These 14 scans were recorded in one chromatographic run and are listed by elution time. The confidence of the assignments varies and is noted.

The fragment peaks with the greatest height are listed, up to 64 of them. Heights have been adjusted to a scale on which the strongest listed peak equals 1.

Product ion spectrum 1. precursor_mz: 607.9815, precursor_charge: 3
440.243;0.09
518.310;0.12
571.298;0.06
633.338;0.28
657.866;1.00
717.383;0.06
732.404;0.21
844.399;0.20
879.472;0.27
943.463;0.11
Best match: ASDPHPPAAVFVDKNTR
Confidence: highly likely, 90%
Mass error: +3.1 ppm
Bond coverage: 6 of 16
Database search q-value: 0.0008
Organism: Arabidopsis thaliana
Fragment assignments: y7++ (440.24), y4+ (518.31), internal-PHPPAA (571.30), y5+ (633.34), y12++ (657.87), y13-H2O++ (717.38), y6+ (732.40), b9+ (844.40), y7+ (879.47), b10+ (943.46)

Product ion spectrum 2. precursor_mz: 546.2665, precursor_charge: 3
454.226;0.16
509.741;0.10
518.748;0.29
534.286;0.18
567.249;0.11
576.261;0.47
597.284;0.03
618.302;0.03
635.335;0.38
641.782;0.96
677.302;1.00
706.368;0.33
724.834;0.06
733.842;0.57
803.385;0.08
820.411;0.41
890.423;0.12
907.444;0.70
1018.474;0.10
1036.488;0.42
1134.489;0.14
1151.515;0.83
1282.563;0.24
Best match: GILAMDESNATC[+57.0215]GK[+14.0157]R
Confidence: more likely than not, 70%
Lower-ranked matches: GILAMDESNATC[+57.0215]GKR[+14.0157] [less likely, 15%]
Fragment assignments, taking the likeliest candidate: y8++ (454.23), y9-H2O++ (509.74), y9++ (518.75), y4+ (534.29), y10++ (576.26), y5-NH3+ (618.30), y5+ (635.34), y11++ (641.78), y12++ (677.30), y6+ (706.37), y13-H2O++ (724.83), y13++ (733.84), y7-NH3+ (803.39), y7+ (820.41), y8-NH3+ (890.42), y8+ (907.44), y9-H2O+ (1018.47), y9+ (1036.49), y10-NH3+ (1134.49), y10+ (1151.52), y11+ (1282.56)

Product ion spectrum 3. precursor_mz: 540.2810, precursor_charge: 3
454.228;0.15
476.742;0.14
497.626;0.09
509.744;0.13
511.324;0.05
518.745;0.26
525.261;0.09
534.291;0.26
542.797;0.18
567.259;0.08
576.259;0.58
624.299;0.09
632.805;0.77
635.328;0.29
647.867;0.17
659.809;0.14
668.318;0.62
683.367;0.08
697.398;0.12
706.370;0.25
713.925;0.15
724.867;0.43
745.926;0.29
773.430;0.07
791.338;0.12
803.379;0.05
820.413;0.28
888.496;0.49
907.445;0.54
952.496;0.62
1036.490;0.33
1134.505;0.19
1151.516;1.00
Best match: GILAIDESNATC[+57.0215]GK[+14.0157]R
Confidence: more likely than not, 70%
Lower-ranked matches: GILAIDESNATC[+57.0215]GKR[+14.0157] [less likely, 15%]
Fragment assignments, taking the likeliest candidate: y8++ (454.23), y9-H2O++ (509.74), y9++ (518.75), y4+ (534.29), y10-H2O++ (567.26), y10++ (576.26), y11-NH3++ (624.30), y11++ (632.81), y5+ (635.33), y12-NH3++ (659.81), y12++ (668.32), y6+ (706.37), y13++ (724.87), y7-NH3+ (803.38), y7+ (820.41), y8+ (907.45), y9+ (1036.49), y10-NH3+ (1134.51), y10+ (1151.52)

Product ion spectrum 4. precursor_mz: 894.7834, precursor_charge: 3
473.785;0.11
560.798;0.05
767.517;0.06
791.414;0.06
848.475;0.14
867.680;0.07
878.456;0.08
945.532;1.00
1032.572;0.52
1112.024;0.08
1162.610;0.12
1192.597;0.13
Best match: SVGPAHELSSLNGGSQESPPTTTTSLK
Confidence: about even, 60%
Lower-ranked matches: something else [about even, 40%]
Fragment assignments: b8+ (791.41), y8+ (848.48), b9+ (878.46), y9+ (945.53), y10+ (1032.57), b12+ (1192.60)

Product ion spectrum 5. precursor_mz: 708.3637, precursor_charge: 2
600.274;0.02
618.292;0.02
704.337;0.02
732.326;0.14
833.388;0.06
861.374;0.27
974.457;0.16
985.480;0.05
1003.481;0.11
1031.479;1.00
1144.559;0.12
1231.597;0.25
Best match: LASIGLENT[+27.9949]EANR
Confidence: more likely than not, 80%
Lower-ranked matches: something else [less likely, 20%]
Fragment assignments: y5-H2O+ (600.27), y5+ (618.29), y6+ (732.33), y7+ (861.37), y8+ (974.46), y9+ (1031.48), y10+ (1144.56), y11+ (1231.60)

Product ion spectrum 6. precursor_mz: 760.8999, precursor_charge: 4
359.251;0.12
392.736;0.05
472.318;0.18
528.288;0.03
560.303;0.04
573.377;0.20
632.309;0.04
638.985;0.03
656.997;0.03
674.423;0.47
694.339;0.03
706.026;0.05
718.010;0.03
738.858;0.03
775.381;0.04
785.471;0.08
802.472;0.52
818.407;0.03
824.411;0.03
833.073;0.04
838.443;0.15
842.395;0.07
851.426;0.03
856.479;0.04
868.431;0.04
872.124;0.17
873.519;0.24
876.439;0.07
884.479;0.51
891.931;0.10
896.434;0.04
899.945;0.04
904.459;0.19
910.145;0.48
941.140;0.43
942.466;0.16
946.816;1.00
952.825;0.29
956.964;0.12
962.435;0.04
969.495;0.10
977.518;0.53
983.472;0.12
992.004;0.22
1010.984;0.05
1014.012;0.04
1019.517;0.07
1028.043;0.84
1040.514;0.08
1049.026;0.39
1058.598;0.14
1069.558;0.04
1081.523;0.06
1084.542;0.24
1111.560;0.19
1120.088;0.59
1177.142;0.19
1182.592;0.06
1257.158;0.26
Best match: ALQNTC[+57.0215]LK[+57.0215]TWGGRPENVNAAQTTLLAR
Confidence: more likely than not, 75%
Lower-ranked matches: something else [less likely, 25%]
Fragment assignments: y7-H2O++ (392.74), y5+ (573.38), y6+ (674.42), b12++ (694.34), y7+ (802.47), y22+++ (838.44), y23+++ (872.12), y8+ (873.52), b15-H2O++ (876.44), y17++ (884.48), y24+++ (910.15), b16++ (942.47), y25+++ (952.83), b8-NH3+ (969.50), y18++ (977.52), b17++ (992.00), y19++ (1028.04), b18-NH3++ (1040.51), b18++ (1049.03), y10+ (1058.60), b9-H2O+ (1069.56), b19++ (1084.54), y21++ (1177.14), y22++ (1257.16)

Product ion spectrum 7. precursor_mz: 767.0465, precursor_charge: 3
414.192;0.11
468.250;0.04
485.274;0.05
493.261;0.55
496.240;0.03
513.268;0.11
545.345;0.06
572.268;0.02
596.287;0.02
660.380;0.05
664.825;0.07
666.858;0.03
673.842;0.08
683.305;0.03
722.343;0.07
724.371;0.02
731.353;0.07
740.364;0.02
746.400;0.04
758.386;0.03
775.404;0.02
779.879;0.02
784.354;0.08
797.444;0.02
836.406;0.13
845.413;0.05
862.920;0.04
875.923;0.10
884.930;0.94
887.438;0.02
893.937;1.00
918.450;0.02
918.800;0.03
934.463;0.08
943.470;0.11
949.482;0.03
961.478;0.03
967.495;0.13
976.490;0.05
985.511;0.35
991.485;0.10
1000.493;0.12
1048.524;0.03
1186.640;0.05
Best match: ADLNVPLDDNQN[+0.9840]ITDDTRIR
Confidence: about even, 45%
Lower-ranked matches: ADLNVPLDDN[+0.9840]QNITDDTRIR [less likely, 35%]; ADLNVPLDDNQ[+0.9840]NITDDTRIR [less likely, 5%]; something else [less likely, 15%]
Fragment assignments, taking the likeliest candidate: a5+ (485.27), b5-NH3+ (496.24), b5+ (513.27), y5+ (660.38), y11-H2O++ (664.83), y11++ (673.84), internal-PLDDNQ (683.31), y12-H2O++ (722.34), y12++ (731.35), y6-NH3+ (758.39), y6+ (775.40), y14-H2O++ (836.41), y14++ (845.41), y15-H2O++ (884.93), y15++ (893.94), y16-H2O++ (934.46), y16++ (943.47), y17-H2O++ (991.49), y17++ (1000.49), y18-NH3++ (1048.52)

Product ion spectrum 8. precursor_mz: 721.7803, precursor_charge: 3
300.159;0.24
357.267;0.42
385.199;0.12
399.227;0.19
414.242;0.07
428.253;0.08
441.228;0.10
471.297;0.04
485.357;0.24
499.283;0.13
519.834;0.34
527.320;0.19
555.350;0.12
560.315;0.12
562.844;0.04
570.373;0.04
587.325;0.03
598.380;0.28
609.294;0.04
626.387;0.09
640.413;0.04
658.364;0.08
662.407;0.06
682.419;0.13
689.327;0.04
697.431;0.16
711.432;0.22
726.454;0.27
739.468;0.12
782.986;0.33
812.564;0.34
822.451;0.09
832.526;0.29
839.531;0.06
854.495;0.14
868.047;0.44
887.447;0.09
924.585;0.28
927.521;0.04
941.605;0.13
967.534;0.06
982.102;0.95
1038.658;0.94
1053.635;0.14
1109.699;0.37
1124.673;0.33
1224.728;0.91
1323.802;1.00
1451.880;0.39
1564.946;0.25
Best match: AKDLAVLKVDAPETLLKPIK selected as M+1
Confidence: almost certain, 99%
Bond coverage: 12 of 19
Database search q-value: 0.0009
Fragment assignments: internal-DLAV (399.23), b4+ (428.25), y8++ (471.30), b5+ (499.28), y9++ (519.83), b10++ (527.32), y10++ (555.35), b11++ (562.84), y12++ (662.41), internal-PETLLK (682.42), b7+ (711.43), y13++ (726.45), y14++ (782.99), y7+ (812.56), y15++ (832.53), b8+ (839.53), y16++ (868.05), y17++ (924.59), y8+ (941.61), y18++ (982.10), y9+ (1038.66), b10+ (1053.64), y10+ (1109.70), b11+ (1124.67), y11+ (1224.73), y12+ (1323.80), y13+ (1451.88), y14+ (1564.95)

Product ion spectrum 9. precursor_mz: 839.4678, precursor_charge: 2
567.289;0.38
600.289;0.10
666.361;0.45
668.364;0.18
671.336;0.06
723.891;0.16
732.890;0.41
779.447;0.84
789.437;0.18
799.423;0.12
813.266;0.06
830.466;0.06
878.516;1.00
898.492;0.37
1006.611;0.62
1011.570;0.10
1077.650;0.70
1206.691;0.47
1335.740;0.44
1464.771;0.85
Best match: VIEEEAKVIVGTYAR selected as M+1
Confidence: almost certain, 99%
Bond coverage: 10 of 14
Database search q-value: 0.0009
Fragment assignments: y5+ (567.29), b5+ (600.29), y6+ (666.36), y12++ (668.36), b6+ (671.34), y13-H2O++ (723.89), y13++ (732.89), y7+ (779.45), y14++ (789.44), b7+ (799.42), prec-NH3++ (830.47), y8+ (878.52), b8+ (898.49), y9+ (1006.61), b9+ (1011.57), y10+ (1077.65), y11+ (1206.69), y12+ (1335.74), y13+ (1464.77)

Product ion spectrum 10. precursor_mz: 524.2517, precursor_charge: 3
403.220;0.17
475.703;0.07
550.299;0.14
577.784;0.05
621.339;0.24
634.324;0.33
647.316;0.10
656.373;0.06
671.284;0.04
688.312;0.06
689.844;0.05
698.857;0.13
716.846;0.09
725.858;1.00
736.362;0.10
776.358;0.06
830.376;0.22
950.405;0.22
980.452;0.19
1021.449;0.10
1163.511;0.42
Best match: C[+71.0371]EIRDFDAFDLR
Confidence: highly likely, 90%
Mass error: +5.5 ppm
Bond coverage: 7 of 11
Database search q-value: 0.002
Fragment assignments: b7++ (475.70), y4+ (550.30), y9++ (577.78), y5+ (621.34), y10++ (634.32), b5-NH3+ (671.28), b5+ (688.31), y11-H2O++ (689.84), y11++ (698.86), y6+ (736.36), b7+ (950.41), y8-H2O+ (980.45), b8+ (1021.45)

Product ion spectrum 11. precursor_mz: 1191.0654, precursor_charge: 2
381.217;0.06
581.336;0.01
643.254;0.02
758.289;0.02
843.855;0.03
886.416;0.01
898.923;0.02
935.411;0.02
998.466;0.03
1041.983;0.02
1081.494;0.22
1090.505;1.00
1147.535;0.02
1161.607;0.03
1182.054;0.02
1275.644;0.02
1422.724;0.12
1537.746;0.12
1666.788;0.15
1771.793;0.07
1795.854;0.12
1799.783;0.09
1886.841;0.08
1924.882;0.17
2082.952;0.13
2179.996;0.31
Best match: SIPSAEEEDFNYRFNSISFK selected as M+1
Confidence: almost certain, 99%
Bond coverage: 13 of 19
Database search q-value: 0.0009
Fragment assignments: y3+ (381.22), y5+ (581.34), b16-NH3++ (935.41), y16++ (998.47), y17++ (1041.98), y18-H2O++ (1081.49), y18++ (1090.51), y9+ (1161.61), prec-NH3++ (1182.05), y10+ (1275.64), y11+ (1422.72), y12+ (1537.75), y13+ (1666.79), a15+ (1771.79), y14+ (1795.85), b15+ (1799.78), b16+ (1886.84), y15+ (1924.88), y17+ (2082.95), y18+ (2180.00)

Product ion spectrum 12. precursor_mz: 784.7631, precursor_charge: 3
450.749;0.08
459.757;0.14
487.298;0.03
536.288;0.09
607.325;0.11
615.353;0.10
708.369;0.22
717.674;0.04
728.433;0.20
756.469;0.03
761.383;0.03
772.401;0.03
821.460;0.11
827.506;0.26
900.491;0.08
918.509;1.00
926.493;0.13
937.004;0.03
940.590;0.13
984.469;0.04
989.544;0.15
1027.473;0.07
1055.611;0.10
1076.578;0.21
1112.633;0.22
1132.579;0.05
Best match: KSATVQIVIDGYSAPLTAGNFAK selected as M+1
Confidence: almost certain, 99%
Bond coverage: 14 of 22
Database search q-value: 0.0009
Fragment assignments: y9-H2O++ (450.75), y9++ (459.76), y5+ (536.29), y6+ (607.33), b6+ (615.35), y7+ (708.37), b7+ (728.43), y8+ (821.46), b8+ (827.51), y9-H2O+ (900.49), y9+ (918.51), b19++ (937.00), b9+ (940.59), y10+ (989.54), b10+ (1055.61), y11+ (1076.58), b11+ (1112.63)

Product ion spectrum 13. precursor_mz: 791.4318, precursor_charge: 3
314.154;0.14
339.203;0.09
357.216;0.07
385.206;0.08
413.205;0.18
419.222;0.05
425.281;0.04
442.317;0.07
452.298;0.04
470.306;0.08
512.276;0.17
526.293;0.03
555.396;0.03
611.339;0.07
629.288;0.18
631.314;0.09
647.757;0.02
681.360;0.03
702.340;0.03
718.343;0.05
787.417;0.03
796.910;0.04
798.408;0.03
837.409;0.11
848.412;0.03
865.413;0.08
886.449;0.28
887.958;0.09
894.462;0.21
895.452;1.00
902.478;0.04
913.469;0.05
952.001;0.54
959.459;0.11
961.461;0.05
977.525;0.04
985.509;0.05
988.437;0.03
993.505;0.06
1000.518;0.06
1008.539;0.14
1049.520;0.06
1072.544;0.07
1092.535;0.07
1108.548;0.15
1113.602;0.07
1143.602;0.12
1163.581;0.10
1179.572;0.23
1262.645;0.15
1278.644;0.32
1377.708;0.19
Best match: GVSLLLPTDVVVADKFAP[+15.9949]DANSK
Confidence: about even, 60%
Lower-ranked matches: something else [about even, 40%]
Fragment assignments: b4-H2O+ (339.20), b4+ (357.22), internal-PTDV (413.21), y4+ (419.22), internal-LLPT (425.28), b5-H2O+ (452.30), b5+ (470.31), internal-PTDVV (512.28), y6-H2O+ (629.29), y12-NH3++ (631.31), y7+ (718.34), y8+ (865.41), y17-H2O++ (886.45), y17++ (895.45), y18++ (952.00), b19++ (977.53), y9+ (993.51), y19++ (1008.54), y10+ (1108.55), b22++ (1113.60), y11+ (1179.57), y12+ (1278.64), y13+ (1377.71)

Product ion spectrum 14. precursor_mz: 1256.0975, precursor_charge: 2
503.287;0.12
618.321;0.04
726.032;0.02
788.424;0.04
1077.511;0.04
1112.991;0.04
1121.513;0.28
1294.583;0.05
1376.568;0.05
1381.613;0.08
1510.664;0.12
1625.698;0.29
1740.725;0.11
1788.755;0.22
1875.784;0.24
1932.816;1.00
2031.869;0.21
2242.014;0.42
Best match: GLVPLVGSYDESW[+31.9898]C[+57.0215]QGLDGLASR
Confidence: highly likely, 85%
Lower-ranked matches: something else [less likely, 15%]
Mass error: +2.3 ppm
Bond coverage: 12 of 22
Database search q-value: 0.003
Fragment assignments: y5+ (503.29), y6+ (618.32), y8+ (788.42), y20-NH3++ (1112.99), y20++ (1121.51), y11+ (1294.58), y12+ (1381.61), y13+ (1510.66), y14+ (1625.70), y15+ (1788.76), y16+ (1875.78), y17+ (1932.82), y18+ (2031.87), y20+ (2242.01)

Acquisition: This one is from Arabidopsis thaliana. Experimental condition: strain: Col-0; time: 2.5 weeks growth; medium: soil, 16 hour photoperiod. Proteins were subjected to digestion with trypsin. The experiment used Q Exactive as its mass spectrometer.